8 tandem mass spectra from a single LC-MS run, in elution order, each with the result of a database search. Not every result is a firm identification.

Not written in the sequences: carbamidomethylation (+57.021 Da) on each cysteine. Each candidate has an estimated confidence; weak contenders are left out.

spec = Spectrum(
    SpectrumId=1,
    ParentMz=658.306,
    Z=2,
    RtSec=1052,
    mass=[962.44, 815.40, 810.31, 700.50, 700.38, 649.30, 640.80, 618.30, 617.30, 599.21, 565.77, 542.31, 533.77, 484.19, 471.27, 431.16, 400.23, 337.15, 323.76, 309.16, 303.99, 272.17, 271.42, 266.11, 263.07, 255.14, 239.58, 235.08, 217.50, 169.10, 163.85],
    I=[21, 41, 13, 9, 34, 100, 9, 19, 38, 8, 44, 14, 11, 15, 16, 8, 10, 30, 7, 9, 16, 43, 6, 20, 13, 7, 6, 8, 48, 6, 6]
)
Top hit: QGPAM(ox)DGTAAQPR (99%)
Formula: C52H86N18O20S | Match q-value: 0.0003
Fragment assignments: 169.10: PA internal; 235.08: M(ox)D-CO internal; 255.14: a3+; 263.07: M(ox)D internal; 266.11: b3-NH3+; 272.17: y2+; 337.15: b4-NH3+; 400.23: y3+; 431.16: PAM(ox)D internal; 471.27: y4+; 484.19: b5-NH3+; 533.77: y11-CH4SO++; 542.31: y5+; 565.77: y11++; 599.21: b6-NH3+; 649.30: prec-H2O++; 700.38: y7+; 815.40: y8+; 962.44: y9+

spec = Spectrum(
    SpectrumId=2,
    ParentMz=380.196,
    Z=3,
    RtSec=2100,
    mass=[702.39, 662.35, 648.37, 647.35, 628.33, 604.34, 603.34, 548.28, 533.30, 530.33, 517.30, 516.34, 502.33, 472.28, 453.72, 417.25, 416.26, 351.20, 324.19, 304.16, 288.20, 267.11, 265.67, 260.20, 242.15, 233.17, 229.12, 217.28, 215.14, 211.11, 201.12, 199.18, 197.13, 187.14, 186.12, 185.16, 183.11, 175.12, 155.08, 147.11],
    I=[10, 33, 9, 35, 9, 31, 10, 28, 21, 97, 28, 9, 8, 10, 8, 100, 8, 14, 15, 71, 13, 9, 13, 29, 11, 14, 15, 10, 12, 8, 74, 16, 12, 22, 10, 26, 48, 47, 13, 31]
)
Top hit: TIEDYVDRK (90%)
Formula: C49H79N13O18 | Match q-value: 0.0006
Fragment assignments: 147.11: y1+; 187.14: a2+; 197.13: b2-H2O+; 215.14: b2+; 453.72: y7-H2O++; 517.30: y4+; 662.35: y5-H2O+

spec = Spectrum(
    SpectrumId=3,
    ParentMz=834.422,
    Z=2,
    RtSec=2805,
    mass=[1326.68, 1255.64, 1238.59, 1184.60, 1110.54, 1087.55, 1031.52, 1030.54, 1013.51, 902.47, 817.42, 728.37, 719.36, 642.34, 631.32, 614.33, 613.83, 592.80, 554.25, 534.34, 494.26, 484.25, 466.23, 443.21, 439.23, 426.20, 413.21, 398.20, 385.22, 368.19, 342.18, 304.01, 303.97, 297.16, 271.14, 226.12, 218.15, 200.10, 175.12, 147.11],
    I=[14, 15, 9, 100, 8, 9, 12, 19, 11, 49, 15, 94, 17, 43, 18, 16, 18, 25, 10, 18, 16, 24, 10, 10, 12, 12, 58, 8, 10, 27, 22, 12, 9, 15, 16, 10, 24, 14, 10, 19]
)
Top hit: GAAAAAAPPETSEHLFK (90%)
Formula: C74H114N20O24 | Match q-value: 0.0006
Fragment assignments: 147.11: y1+; 200.10: b3+; 271.14: b4+; 342.18: b5+; 385.22: a6+; 413.21: b6+; 484.25: b7+; 592.80: y10++; 1087.55: y9+; 1184.60: y10+; 1238.59: y11-NH3+; 1255.64: y11+; 1326.68: y12+

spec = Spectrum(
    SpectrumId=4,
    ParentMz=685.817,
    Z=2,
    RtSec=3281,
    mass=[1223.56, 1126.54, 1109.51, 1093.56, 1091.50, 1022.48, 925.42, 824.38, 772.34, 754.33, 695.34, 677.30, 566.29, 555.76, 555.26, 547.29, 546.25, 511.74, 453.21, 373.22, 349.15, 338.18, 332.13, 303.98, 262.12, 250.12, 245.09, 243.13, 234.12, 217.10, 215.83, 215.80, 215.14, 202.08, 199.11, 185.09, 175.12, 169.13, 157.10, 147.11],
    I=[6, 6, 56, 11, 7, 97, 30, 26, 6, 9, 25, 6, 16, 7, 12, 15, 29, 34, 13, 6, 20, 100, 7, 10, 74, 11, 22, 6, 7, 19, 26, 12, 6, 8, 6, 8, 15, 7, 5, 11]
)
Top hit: FNSPTEELDYR (99%)
Formula: C60H87N15O22 | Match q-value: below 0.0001
Fragment assignments: 157.10: SP-CO internal; 175.12: y1+; 185.09: SP internal; 199.11: PT internal; 202.08: NS internal; 215.14: EL-CO internal; 234.12: a2+; 243.13: EL internal; 245.09: b2-NH3+; 262.12: b2+; 332.13: b3-NH3+; 338.18: y2+; 349.15: b3+; 453.21: y3+; 511.74: y8++; 546.25: y9-H2O++; 555.26: y9++; 566.29: y4+; 677.30: prec-NH3++; 695.34: y5+; 824.38: y6+; 925.42: y7+; 1022.48: y8+; 1091.50: y9-H2O+; 1109.51: y9+; 1223.56: y10+

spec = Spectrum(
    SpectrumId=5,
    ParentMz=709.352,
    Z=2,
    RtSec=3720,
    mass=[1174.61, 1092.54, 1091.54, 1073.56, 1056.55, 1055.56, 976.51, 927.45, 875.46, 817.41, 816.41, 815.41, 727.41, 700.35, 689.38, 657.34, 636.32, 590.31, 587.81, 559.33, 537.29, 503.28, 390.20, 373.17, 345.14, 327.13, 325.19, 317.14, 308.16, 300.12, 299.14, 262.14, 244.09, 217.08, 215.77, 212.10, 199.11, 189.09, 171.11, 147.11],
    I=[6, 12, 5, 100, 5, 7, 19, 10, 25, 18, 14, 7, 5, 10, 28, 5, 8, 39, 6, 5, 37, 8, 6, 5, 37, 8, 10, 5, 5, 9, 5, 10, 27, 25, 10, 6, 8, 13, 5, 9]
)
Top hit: (ac)-NSTPRDAPAPGHR (75%); else (ac)-NSTPDRAPAPGHR (5%); else something else (20%)
These differ by one swap of neighbours.
Fragment assignments, taking the likeliest candidate: 171.11: TP-CO internal; 189.09: ST internal; 199.11: TP internal; 244.09: b2+; 317.14: a3+; 327.13: b3-H2O+; 345.14: b3+; 537.29: y5+; 587.81: y11++; 700.35: prec-H2O++; 976.51: y9+; 1055.56: y10-H2O+; 1056.55: y10-NH3+; 1073.56: y10+; 1174.61: y11+

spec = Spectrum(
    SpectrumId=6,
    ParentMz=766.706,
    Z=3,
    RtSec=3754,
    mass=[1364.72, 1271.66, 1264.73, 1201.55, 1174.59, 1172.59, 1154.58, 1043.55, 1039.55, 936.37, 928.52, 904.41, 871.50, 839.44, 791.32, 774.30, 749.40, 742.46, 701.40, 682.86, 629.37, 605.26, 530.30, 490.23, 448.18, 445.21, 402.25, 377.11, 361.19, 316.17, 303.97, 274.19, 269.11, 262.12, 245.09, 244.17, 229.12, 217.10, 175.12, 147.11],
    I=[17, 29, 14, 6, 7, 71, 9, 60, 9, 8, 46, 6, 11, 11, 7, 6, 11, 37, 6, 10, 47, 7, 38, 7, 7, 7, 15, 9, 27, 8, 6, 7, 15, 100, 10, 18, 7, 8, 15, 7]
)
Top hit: GGM(ox)DVSGGVSAPDISLGEGHVNVK (60%); else something else (40%)
Fragment assignments: 147.11: y1+; 377.11: b4+; 682.86: y13++; 839.44: y8+; 1039.55: y10+; 1364.72: y13+

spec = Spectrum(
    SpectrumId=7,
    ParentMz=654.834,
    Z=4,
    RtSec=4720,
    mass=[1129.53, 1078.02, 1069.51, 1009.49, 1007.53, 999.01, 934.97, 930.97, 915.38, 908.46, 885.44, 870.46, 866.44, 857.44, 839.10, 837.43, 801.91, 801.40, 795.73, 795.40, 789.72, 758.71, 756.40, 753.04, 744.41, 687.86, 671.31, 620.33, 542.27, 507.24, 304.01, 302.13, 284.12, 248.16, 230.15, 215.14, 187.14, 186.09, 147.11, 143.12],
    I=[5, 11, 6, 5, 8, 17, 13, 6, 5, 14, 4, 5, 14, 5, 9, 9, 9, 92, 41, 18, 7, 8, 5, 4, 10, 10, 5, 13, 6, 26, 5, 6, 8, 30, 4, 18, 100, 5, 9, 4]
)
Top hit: TIQRQEEEDLLRVEEQLGSDTK (99%)
Formula: C108H182N32O43 | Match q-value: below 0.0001
Fragment assignments: 147.11: y1+; 187.14: a2+; 215.14: b2+; 230.15: y2-H2O+; 248.16: y2+; 507.24: y5+; 542.27: QRQE internal; 620.33: y6+; 687.86: y12++; 744.41: y13++; 756.40: b6+; 758.71: y19+++; 801.40: y20+++; 801.91: y14++; 839.10: y21+++; 857.44: y15-H2O++; 866.44: y15++; 870.46: b14++; 885.44: b7+; 930.97: y16++; 934.97: b15++; 999.01: b16++; 1129.53: b9+

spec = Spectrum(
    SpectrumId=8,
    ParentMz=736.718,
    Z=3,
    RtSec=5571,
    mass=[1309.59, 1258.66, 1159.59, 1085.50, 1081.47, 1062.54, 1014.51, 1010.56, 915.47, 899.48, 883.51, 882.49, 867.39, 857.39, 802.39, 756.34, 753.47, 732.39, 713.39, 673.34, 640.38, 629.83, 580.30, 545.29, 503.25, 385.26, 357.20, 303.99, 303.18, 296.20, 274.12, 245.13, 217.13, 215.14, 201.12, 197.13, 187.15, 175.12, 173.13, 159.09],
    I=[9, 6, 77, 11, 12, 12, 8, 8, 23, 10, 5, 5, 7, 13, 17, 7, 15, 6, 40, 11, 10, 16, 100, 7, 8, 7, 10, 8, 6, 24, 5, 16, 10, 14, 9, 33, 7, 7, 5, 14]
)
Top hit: RIQEIIEQLDITTSEYEK (90%)
Formula: C96H158N24O35 | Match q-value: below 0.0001
Fragment assignments: 640.38: b5+; 753.47: b6+; 756.34: y6+; 857.39: y7+; 882.49: b7+; 1010.56: b8+; 1085.50: y9+; 1309.59: y11-NH3+
Another precursor seems to contribute: ITVPFLEQCPIR (2+), giving 175.12: y1+; 215.14: b2+; 385.26: y3+; 545.29: y4+; 673.34: y5+; 802.39: y6+; 915.47: y7+; 1062.54: y8+; 1159.59: y9+; 1258.66: y10+

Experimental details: The sample was taken from Bos taurus. Proteolysis was carried out with trypsin. Spectra were recorded on Q Exactive using HCD fragmentation.